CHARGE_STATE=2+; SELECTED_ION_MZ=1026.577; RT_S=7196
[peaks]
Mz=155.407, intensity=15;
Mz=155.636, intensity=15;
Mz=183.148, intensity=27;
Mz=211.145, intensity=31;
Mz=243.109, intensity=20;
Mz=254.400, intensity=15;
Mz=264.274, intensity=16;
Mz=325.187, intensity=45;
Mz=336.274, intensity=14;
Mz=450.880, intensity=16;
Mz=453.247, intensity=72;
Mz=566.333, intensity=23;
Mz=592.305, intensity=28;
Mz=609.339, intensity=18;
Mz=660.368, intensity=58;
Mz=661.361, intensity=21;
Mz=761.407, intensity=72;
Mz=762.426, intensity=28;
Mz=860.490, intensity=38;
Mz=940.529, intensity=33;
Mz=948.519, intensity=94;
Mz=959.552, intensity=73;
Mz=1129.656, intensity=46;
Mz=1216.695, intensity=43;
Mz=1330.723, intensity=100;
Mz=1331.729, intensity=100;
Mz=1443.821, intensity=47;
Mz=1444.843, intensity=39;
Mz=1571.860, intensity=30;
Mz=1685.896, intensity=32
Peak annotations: 183.148 = int PL-CO, 211.145 = int PL, 243.109 = int NQ, 325.187 = int PLN, 453.247 = int PLNQ, 566.333 = int PLNQI, 592.305 = b6-NH3, 609.339 = b6, 660.368 = y7, 761.407 = y8, 860.490 = y9, 948.519 = y19 2+, 959.552 = y10, 1129.656 = y12, 1216.695 = y13, 1330.723 = y14, 1331.729 = y14 iso1, 1443.821 = y15, 1571.860 = y16, 1685.896 = y17
Best candidate: GVPLNQINSGIVVTGGTANLK
Confidence in the match: very strong
Molecular formula: C89H154N26O29
Bonds covered: 11 of 20
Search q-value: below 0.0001
Protein: Cell division protein FtsA (ftsA, O66808)
Position in protein: 317-337
Protein's organism: Aquifex aeolicus
Measured neutral mass: 2051.139 Da
Order not shown by the fragments: G1-V2, P3-L4, G10-I11, G15-K21

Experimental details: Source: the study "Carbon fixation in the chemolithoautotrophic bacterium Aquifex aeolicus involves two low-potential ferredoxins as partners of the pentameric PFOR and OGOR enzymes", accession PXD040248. The material is from Aquifex aeolicus. Sample details: strain: VF5; material: cells; medium: SME mineral medium with thiosulfate under H2/CO2; time: late exponential phase; extract: total protein extract (5% SDS), S-Trap digestion. Protein cleavage by trypsin. Fragment spectra were generated by HCD and measured on Q Exactive.